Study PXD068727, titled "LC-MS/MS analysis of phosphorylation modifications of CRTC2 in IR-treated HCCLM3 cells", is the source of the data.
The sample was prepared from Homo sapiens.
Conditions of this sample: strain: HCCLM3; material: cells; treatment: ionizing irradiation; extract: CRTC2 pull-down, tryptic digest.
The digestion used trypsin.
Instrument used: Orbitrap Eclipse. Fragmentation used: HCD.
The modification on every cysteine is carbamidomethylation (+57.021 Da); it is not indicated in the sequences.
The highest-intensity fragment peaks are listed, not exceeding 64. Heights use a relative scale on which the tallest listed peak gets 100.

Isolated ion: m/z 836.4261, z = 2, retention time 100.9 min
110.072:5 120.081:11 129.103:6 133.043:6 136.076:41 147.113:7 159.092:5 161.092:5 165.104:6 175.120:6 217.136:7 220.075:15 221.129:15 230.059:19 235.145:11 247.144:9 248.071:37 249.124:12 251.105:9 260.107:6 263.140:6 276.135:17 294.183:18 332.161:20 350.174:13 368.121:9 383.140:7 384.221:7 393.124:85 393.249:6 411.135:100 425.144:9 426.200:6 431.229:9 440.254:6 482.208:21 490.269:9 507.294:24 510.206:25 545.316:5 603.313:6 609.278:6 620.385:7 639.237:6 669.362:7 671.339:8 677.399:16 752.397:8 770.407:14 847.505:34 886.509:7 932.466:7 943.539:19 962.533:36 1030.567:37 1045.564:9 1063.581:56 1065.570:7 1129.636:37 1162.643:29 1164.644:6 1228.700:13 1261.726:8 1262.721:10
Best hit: CSYVVTN(+0.98)GLGINVFK, firm, 99%
Elemental formula: C75H118N18O23S
Calculated monoisotopic mass: 1670.8338 Da
Matched intensity: 69%
Backbone bonds with an ion: 12 of 14
Organism: Homo sapiens
Observed mass: 1670.838 Da
Assigned peaks: 147.113 -> y1; 294.183 -> y2; 393.249 -> y3; 507.294 -> y4; 620.385 -> y5; 677.399 -> y6; 847.505 -> y8; 962.533 -> y9; 1063.581 -> y10; 1162.643 -> y11; 1261.726 -> y12; 248.071 -> b2; 411.135 -> b3; 510.206 -> b4; 609.278 -> b5; 129.103 -> y1-H2O; 490.269 -> y4-NH3; 1045.564 -> y10-H2O; 230.059 -> b2-H2O; 393.124 -> b3-H2O; 133.043 -> a1; 220.075 -> a2; 383.140 -> a3; 482.208 -> a4; 235.145 -> internal YV-CO; 247.144 -> internal VF; 251.105 -> internal SY; 263.140 -> internal YV; 332.161 -> internal SYV-H2O; 350.174 -> internal SYV; 120.081 -> immonium F; 136.076 -> immonium Y; 1262.721 -> y12+i